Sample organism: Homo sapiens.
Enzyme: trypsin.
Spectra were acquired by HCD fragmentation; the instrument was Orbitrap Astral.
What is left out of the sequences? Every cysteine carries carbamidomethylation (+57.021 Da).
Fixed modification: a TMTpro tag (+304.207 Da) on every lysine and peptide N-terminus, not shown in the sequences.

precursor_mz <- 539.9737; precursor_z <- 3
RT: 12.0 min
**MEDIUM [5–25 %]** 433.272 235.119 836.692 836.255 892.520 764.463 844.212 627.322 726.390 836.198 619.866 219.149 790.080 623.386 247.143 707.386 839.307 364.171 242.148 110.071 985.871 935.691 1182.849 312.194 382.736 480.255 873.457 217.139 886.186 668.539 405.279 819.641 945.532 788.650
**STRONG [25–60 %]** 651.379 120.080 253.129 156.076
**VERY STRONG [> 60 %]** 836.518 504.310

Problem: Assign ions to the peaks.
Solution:
| m/z | ion |
|---|---|
| 156.076 | y1 +H |
| 253.129 | y2 +P |
| 480.255 | y4 +VQ |
| 627.322 | y5 +F |
| 726.390 | y6 +V |
| 433.272 | b1 +Q |
| 504.310 | b2 +A |
| 651.379 | b3 +F |
| 764.463 | b4 +L |
| 892.520 | b5 +Q |
| 235.119 | y2-H2O |
| 405.279 | a1 |
| 623.386 | a3 |
| 219.149 | internal-VF-CO |
| 242.148 | internal-LQ |
| 247.143 | internal-VF |
| 110.071 | imm(H) |
| 120.080 | imm(F) |

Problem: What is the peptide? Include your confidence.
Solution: {"QAFLQVFVQPH": "almost certain, 99%"}